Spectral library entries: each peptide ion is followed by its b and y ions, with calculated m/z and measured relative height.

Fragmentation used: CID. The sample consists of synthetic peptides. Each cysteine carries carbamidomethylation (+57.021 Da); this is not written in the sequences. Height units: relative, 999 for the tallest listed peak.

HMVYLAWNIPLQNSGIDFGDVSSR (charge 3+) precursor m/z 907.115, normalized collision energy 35
262.151=16 = y2
269.107=14 = b2
282.143=16 = y5(2+)
310.654=37 = y6(2+)
349.183=110 = y3
358.183=37 = b6(2+)
368.175=38 = b3
384.188=13 = y7(2+)
441.701=20 = y8(2+)
448.251=91 = y4
451.223=40 = b7(2+)
498.243=36 = y9(2+)
508.245=117 = b8(2+)
531.238=58 = b4
563.278=84 = y5
564.787=415 = b9(2+)
570.270=84 = y11(2+)
613.313=38 = b10(2+)
620.300=325 = y6
627.291=77 = y12(2+)
644.323=145 = b5
669.855=68 = b11(2+)
691.321=179 = y13(2+)
715.360=349 = b6
733.884=101 = b12(2+)
747.863=33 = y14(2+)
767.368=270 = y7
790.906=191 = b13(2+)
834.422=337 = b14(2+)
852.931=96 = y16(2+)
882.395=489 = y8
901.439=9 = b7
919.475=58 = b16(2+)
976.988=152 = b17(2+)
995.479=134 = y9
1002.992=113 = y18(2+)
1015.482=399 = b8
1038.511=198 = y19(2+)
1050.522=240 = b18(2+)
1052.501=296 = y10
1079.033=109 = b19(2+)
1095.053=107 = y20(2+)
1128.566=999 = b9
1136.546=98 = b20(2+)
1139.533=154 = y11
1186.081=419 = b21(2+)
1225.619=44 = b10
1226.119=44 = y22(2+)
1229.597=215 = b22(2+)
1253.576=206 = y12
1273.113=79 = b23(2+)
1291.639=41 = y23(2+)
1338.703=75 = b11
1381.634=52 = y13
1466.761=39 = b12
1494.718=32 = y14
1580.804=17 = b13
1591.771=262 = y15
1667.836=23 = b14
1704.855=5 = y16
1818.898=6 = y17

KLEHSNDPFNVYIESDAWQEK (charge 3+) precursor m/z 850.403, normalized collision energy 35
242.186=1 = b2
276.155=21 = y2
298.164=4 = b5(2+)
331.169=2 = y5(2+)
355.185=3 = b6(2+)
371.229=9 = b3
404.214=53 = y3
412.698=6 = b7(2+)
432.198=5 = y7(2+)
461.225=6 = b8(2+)
496.720=4 = y8(2+)
508.288=24 = b4
534.759=28 = b9(2+)
553.262=18 = y9(2+)
590.293=168 = y4
591.781=196 = b10(2+)
595.320=9 = b5
634.793=38 = y10(2+)
641.315=918 = b11(2+)
661.330=175 = y5
684.328=19 = y11(2+)
709.363=57 = b6
722.846=509 = b12(2+)
741.349=16 = y12(2+)
776.357=183 = y6
779.388=999 = b13(2+)
814.883=42 = y13(2+)
824.390=213 = b7
843.910=9 = b14(2+)
863.389=445 = y7
863.410=445 = y14(2+)
887.426=237 = b15(2+)
920.923=14 = y15(2+)
921.442=22 = b8
944.939=258 = b16(2+)
977.945=11 = y16(2+)
980.458=380 = b17(2+)
992.432=649 = y8
1021.461=19 = y17(2+)
1068.511=56 = b9
1089.990=25 = y18(2+)
1105.516=475 = y9
1182.554=38 = b10
1211.053=19 = y20(2+)
1268.579=490 = y10
1281.622=78 = b11
1367.648=53 = y11
1444.686=22 = b12
1481.691=16 = y12
1557.770=6 = b13
1628.759=2 = y13
1725.812=4 = y14
1840.839=1 = y15
1959.908=1 = b17

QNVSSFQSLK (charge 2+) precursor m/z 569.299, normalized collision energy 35
243.109=72 = b2
260.197=17 = y2
311.682=2 = y5(2+)
342.177=126 = b3
347.229=212 = y3
398.714=13 = y7(2+)
429.209=17 = b4
448.248=69 = y8(2+)
475.287=199 = y4
505.269=6 = y9(2+)
516.241=8 = b5
622.356=316 = y5
663.310=11 = b6
709.388=465 = y6
791.368=17 = b7
796.420=999 = y7
878.400=5 = b8
895.488=215 = y8
991.484=23 = b9
1009.531=16 = y9